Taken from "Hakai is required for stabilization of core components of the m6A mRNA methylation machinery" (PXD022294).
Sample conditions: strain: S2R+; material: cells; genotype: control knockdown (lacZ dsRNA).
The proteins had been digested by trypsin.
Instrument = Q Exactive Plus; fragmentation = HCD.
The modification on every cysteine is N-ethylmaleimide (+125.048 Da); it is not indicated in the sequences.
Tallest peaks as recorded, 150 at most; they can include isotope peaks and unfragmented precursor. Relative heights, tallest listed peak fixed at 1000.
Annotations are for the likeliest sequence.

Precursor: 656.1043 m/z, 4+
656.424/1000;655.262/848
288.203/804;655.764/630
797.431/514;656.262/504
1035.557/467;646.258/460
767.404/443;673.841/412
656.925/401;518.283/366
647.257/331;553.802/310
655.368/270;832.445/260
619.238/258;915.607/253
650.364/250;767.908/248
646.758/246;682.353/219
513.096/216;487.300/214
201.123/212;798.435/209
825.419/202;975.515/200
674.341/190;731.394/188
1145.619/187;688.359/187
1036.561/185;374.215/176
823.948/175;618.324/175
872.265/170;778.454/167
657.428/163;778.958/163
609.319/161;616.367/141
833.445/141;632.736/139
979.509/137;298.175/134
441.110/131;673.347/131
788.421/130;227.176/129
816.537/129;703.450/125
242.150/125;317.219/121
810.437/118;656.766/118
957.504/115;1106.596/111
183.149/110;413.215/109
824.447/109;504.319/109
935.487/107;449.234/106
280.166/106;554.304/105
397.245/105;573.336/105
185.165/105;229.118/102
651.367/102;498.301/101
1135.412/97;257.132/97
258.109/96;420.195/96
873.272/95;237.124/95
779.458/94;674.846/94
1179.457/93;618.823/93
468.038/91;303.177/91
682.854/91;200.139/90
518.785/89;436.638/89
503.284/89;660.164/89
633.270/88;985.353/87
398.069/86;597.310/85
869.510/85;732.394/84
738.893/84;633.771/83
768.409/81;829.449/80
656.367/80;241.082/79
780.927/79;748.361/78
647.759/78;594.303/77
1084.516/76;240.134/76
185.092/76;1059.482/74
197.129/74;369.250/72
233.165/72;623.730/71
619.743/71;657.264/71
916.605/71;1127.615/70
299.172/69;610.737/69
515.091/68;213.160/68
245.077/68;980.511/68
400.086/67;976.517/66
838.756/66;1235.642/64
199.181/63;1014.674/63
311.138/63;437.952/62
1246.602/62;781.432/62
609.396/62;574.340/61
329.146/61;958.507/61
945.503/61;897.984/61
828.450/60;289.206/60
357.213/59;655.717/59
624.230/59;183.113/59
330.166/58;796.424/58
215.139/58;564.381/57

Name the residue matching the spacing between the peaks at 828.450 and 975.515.
A gap of 147.065 fits phenylalanine (F), residue mass 147.068.

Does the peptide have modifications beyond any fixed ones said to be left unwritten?
No reportable modification.

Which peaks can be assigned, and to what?
| m/z | ion |
|---|---|
| 288.20 | y2 |
| 1035.56 | y9 |
| 767.40 | y14^2 |
| 673.84 | y12-NH3^2 |
| 518.28 | y9^2 |
| 553.80 | y10^2 |
| 767.91 | y14^2 M+1 |
| 682.35 | y12^2 |
| 825.42 | y7 |
| 975.52 | b8 |
| 674.34 | y12-NH3^2 M+1 |
| 1145.62 | b10 |
| 688.36 | y6 |
| 1036.56 | y9 M+1 |
| 823.95 | y15^2 |
| 618.32 | y11^2 |
| 609.32 | y11-H2O^2 |
| 673.35 | y12-H2O^2 |
| 810.44 | b7-H2O |
| 957.50 | b8-H2O |
| 1106.60 | y10 |
| 413.22 | y7^2 |
| 824.45 | y15^2 M+1 |
| 554.30 | y10^2 M+1 |
| 573.34 | y5 |
| 674.85 | y12-NH3^2 M+2 |
| 618.82 | y11^2 M+1 |
| 682.85 | y12^2 M+1 |
| 518.79 | y9^2 M+1 |
| 738.89 | y13^2 |
| 768.41 | y14^2 M+2 |
| 240.13 | b2-H2O |
| 1127.62 | b10-H2O |
| 299.17 | internal GLQ |
| 976.52 | b8 M+1 |
| 1235.64 | y11 |
| 311.14 | internal QEA-H2O |
| 574.34 | y5 M+1 |
| 329.15 | internal QEA |
| 958.51 | b8-H2O M+1 |
| 828.45 | b7 |
| 289.21 | y2 M+1 |
| 357.21 | b3 |

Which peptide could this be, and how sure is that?
EKVLQETFLGLQEAPIHDLGDLR
Match confidence: 99%
Alternatives: n/a

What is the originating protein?
Transmembrane protein 131 homolog (Tmem131, Q9V7H4), residues 33 to 55.

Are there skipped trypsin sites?
1 missed, following K2.

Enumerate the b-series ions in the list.
b3, b7, b8 and b10.